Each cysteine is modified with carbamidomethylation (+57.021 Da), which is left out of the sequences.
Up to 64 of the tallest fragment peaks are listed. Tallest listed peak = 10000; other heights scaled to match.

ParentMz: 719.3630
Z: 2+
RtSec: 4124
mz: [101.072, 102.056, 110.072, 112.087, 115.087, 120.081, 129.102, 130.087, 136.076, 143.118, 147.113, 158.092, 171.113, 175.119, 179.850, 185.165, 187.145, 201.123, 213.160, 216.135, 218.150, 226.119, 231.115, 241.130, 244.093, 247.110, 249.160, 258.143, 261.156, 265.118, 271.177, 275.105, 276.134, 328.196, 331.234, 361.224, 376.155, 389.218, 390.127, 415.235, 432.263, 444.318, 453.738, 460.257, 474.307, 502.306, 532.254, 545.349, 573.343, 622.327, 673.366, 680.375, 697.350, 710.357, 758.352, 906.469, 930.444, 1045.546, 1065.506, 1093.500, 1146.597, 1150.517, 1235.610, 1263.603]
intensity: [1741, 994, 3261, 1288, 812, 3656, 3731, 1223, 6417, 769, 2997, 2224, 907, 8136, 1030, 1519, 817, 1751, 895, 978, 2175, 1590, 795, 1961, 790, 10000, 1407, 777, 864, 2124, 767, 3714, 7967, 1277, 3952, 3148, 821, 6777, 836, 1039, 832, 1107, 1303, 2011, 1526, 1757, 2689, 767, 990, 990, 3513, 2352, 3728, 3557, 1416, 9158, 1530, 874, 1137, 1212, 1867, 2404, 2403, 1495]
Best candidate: unknown

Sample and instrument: Species listed for the study: Caenorhabditis elegans and Homo sapiens. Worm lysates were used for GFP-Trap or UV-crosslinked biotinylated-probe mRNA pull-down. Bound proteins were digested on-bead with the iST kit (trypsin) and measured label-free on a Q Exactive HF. The digest was prepared with trypsin. Mass spectrometer: Q Exactive HF. Fragmentation method: HCD.